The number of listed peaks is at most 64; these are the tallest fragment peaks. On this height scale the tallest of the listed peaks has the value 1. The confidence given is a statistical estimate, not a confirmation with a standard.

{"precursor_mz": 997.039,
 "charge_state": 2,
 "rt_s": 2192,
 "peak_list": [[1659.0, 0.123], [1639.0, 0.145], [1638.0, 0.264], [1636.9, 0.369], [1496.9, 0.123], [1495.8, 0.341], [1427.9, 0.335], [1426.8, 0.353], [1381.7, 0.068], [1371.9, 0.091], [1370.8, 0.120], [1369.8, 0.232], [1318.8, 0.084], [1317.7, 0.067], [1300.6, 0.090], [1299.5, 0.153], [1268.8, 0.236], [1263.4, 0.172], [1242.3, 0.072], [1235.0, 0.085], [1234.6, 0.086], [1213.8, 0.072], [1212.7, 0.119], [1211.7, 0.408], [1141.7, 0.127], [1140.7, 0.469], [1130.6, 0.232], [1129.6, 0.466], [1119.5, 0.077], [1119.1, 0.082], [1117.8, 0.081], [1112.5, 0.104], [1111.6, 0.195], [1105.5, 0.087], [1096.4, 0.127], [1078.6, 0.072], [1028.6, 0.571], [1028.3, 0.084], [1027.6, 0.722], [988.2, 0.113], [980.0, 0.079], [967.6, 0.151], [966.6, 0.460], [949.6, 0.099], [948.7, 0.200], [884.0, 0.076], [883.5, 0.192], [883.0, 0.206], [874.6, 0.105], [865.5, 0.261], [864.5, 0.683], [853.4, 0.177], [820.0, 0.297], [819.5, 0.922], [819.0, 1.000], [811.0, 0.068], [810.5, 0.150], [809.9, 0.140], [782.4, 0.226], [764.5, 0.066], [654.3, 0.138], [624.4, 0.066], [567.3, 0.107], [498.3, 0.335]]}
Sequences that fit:
1. DLQPIGGTAIYPLGVYSTK, probability 99%
Elemental formula: C92H145N21O28
Calculated monoisotopic mass: 1992.0568 Da
Matched intensity: 65%
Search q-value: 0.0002
Taxon: Bifidobacterium longum
Observed mass: 1992.063 Da
Order not shown by the fragments: D1-L2, P4-I5, G7-T8, P12-L13, G14-V15, S17-K19
Peak annotations: y4 498.3; y6 654.3; y8 864.5; y9 1027.6; y10 1140.7; y11 1211.7; y13 1369.8; y14 1426.8; y16 1636.9; y16^2+ 819.0; y17^2+ 883.0; b5 567.3; b6 624.4; b8 782.4; b9 853.4; b10 966.6; b11 1129.6; b15 1495.8; b16 1659.0; b8-H2O 764.5; b11-H2O 1111.6; parent-H2O^2+ 988.2; y8 isotope 865.5; b10 isotope 967.6; b11-H2O isotope 1112.5; b11 isotope 1130.6; y10 isotope 1141.7; y11 isotope 1212.7; y13 isotope 1370.8; y14 isotope 1427.9; b15 isotope 1496.9; y16 isotope 1638.0

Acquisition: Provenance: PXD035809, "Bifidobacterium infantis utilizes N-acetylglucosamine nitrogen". The study's record names Bifidobacterium longum subsp. infantis and Bifidobacterium longum subsp. infantis ATCC 15697 = JCM 1222 = DSM 20088. enzyme=trypsin. The instrument was Orbitrap Fusion. MS2 resolution: low (0.5 m/z tolerance).